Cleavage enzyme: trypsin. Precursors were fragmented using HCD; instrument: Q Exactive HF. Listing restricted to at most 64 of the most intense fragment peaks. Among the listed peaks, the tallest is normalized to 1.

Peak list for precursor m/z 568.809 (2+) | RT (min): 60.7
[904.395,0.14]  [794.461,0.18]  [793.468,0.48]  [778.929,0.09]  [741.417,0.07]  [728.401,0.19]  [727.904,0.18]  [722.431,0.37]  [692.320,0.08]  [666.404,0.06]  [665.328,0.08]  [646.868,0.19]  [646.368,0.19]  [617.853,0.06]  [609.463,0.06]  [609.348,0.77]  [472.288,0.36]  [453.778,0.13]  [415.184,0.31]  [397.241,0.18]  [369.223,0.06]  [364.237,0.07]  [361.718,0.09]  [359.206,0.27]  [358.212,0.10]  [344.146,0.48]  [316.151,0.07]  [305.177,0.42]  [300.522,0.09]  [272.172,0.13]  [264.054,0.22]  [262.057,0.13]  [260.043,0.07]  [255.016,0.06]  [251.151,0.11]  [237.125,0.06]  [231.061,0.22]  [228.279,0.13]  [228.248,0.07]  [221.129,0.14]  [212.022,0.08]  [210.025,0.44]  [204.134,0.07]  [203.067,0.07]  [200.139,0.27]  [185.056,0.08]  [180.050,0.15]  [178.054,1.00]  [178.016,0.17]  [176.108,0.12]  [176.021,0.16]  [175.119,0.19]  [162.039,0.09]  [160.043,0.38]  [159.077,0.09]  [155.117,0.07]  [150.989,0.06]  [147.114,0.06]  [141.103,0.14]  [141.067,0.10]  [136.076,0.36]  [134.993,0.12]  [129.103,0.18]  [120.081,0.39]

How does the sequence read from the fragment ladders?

With m/z 568.809 and charge 2+, the precursor has a neutral mass of 1135.603 Da.

y-ion series, C-terminus onward, starting at 19.018 (water plus a proton):
y1 175.119: +156.101 = R
y2 272.172: +97.053 = P
y3 359.206: +87.034 = S
y4 472.288: +113.082 = L/I
y5 609.348: +137.060 = H
y6 722.431: +113.083 = L/I
y7 793.468: +71.037 = A
From the final y ion to the full peptide (MH+): 343.14 = an unresolved gap

b ladder, read from the N-terminal end, beginning with a proton (1.007):
b2 231.061: +230.054 = perhaps D + D
b3 344.146: +113.085 = L/I
b4 415.184: +71.038 = A
b6 665.328: +250.144 = possibly H + L/I

That gives {230.054}LALHLSPR; these steps do not settle the rest. L is written for L/I.

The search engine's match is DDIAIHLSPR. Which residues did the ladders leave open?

230.054 = DD (calculated 230.054)
Calculated mass 1135.599 Da; observed 1135.603 Da.

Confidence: 0.99
Peak assignments: y1 = 175.119, a2 = 203.067, b2 = 231.061, y2 = 272.172, y5++ = 305.177, a3 = 316.151, b3 = 344.146, y3 = 359.206, y6++ = 361.718, int(IHL) = 364.237, y7++ = 397.241, b4 = 415.184, y8++ = 453.778, y4 = 472.288, y5 = 609.348, b6 = 665.328, y6 = 722.431, y7 = 793.468